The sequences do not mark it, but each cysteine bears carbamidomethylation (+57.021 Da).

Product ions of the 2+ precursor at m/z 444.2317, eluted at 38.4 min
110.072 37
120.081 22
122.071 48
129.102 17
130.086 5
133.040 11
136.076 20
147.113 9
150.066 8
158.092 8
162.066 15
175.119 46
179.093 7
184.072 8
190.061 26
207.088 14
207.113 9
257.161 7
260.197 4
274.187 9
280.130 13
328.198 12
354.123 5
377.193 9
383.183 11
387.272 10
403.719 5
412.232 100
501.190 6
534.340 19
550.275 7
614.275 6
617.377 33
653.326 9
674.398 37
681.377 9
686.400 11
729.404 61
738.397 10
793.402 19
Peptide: [Formyl]-HGMFLVR
Reliability: 85%
Close rivals: another sequence or form 15%
Modifications: formylation on the N-terminus
Molecular formula: C40H62N12O9S
Calculated mass: 886.4483 Da
Precursor error: +0.6 ppm
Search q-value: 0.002
Protein: Crk-like protein (CRKL, P46109)
Annotation: 175.119 = y1 | 110.072 = imm(H) | 120.081 = imm(F) | 534.340 = y4 | 387.272 = y3 | 274.187 = y2 | 158.092 = y1-17 | 257.161 = y2-17 | 501.190 = b4 | 614.275 = b5 | 354.123 = b3

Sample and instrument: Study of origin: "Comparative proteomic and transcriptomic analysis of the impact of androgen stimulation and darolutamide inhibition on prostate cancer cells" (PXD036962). The sample derives from Homo sapiens. Sample details: strain: VCaP; material: prostate cancer cell line. The digestion used trypsin. Setup: Q Exactive Plus, HCD.